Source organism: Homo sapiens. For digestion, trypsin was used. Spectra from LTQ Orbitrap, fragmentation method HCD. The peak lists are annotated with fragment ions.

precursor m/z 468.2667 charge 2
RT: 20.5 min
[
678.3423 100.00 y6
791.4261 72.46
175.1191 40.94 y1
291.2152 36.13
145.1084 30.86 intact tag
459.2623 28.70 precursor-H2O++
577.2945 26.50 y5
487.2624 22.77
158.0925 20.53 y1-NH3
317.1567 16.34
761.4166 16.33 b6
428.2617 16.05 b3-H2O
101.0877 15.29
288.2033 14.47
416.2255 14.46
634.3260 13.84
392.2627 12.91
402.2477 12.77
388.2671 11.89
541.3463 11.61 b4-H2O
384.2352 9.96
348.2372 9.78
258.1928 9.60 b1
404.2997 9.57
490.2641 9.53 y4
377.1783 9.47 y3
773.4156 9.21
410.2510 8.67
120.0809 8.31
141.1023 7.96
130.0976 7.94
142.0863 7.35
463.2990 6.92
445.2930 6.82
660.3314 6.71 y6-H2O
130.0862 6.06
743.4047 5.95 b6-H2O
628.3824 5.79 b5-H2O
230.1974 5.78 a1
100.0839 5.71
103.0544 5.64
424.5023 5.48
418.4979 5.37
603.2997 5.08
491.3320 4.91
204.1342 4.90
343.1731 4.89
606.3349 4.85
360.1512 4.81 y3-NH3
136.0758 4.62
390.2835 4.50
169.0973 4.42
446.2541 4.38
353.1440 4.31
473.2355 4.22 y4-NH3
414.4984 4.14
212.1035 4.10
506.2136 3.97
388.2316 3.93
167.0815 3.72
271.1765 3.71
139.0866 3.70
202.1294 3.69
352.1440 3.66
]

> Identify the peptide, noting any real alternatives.
* (+144.10)-LTSLSDR: near certain

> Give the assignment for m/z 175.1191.
m/z 175.1191 is labelled y1, which refers to the last residue (R), charge 1+.

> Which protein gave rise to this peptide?
Complement C4-A (C4A, P0C0L4), residues 1504 to 1510; number of other genes with the same peptide: 1.